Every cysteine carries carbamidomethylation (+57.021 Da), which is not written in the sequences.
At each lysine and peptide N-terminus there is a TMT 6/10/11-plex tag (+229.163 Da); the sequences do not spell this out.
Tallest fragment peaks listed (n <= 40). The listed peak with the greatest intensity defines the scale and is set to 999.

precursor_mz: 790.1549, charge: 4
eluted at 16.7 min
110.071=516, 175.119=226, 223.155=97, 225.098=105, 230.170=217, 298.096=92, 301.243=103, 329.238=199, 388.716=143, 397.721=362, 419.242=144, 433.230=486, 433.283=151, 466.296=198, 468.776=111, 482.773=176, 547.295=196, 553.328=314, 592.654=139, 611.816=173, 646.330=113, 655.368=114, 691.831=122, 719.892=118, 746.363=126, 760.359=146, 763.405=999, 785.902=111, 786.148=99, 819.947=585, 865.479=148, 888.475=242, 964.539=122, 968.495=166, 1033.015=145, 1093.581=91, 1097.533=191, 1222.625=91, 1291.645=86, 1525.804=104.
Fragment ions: immonium H = 110.071, y1+ = 175.119, HS internal = 225.098, whole tag = 230.170, CH internal = 298.096, a1+ = 301.243, b1+ = 329.238, b6-H2O++ = 388.716, b6++ = 397.721, b2+ = 466.296, b8++ = 482.773, b9++ = 547.295, b3+ = 553.328, y13+++ = 592.654, b10++ = 611.816, y9++ = 655.368, b11++ = 691.831, y10++ = 719.892, b12++ = 760.359, y11++ = 763.405, p-NH3++++ = 785.902, p-NH3++++ M+1 = 786.148, y12++ = 819.947, b7+ = 865.479, y13++ = 888.475, b8+ = 964.539, y14++ = 968.495, y15++ = 1033.015, b9+ = 1093.581, y16++ = 1097.533, b10+ = 1222.625, y11+ = 1525.804
Proposed peptides:
#1 VHSPSGAVEECHISEVTEDKYAVR | 0.99
Molecular formula: C130[13C]8H219N35[15N]2O45S
Calculated monoisotopic mass: 3156.5916 Da
Mass error: -0.3 ppm
Share of listed intensity explained: 84%
Backbone bonds with an ion: 14 of 23
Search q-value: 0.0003
Source protein: Filamin (Q90WF1)
Location: 2317-2340

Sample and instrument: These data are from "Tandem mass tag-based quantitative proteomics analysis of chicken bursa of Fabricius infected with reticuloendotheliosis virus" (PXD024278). The sample analysed here came from Gallus gallus. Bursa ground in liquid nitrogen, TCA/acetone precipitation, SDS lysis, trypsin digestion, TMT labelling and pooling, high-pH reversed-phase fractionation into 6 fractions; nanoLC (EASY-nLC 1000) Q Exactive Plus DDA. The sample: strain: specific-pathogen-free chicken; material: bursa of Fabricius; fraction: 5. Enzyme used for proteolysis: trypsin. Spectra were recorded on Q Exactive Plus using HCD fragmentation.